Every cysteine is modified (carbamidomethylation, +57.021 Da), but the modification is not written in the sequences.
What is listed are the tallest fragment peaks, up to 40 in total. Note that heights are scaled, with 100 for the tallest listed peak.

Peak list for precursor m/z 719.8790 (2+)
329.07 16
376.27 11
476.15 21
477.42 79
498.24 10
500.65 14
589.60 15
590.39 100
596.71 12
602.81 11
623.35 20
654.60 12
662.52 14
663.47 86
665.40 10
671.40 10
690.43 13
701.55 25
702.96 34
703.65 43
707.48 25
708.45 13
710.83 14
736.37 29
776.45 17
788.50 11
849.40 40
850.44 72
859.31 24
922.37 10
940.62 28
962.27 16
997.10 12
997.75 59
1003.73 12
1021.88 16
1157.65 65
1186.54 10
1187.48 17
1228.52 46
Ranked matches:
- LPACFFILTNSR - 0.99
Modifications: only the fixed ones
Calculated mass: 1437.7439 Da
Explained intensity: 59%
Bonds covered: 9 of 11
Peak annotations: {"y3": 376.27, "y4": 477.42, "y5": 590.39, "y11^2": 663.47, "y6": 703.65, "precursor-H2O^2": 710.83, "b6": 736.37, "b7": 849.40, "y7": 850.44, "y8": 997.75, "y9": 1157.65, "y10": 1228.52}

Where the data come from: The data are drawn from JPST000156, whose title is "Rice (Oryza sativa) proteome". Sample: Oryza sativa. Proteolysis was carried out with trypsin. The instrument used was LTQ Orbitrap. Fragment m/z values are accurate only to about 0.5.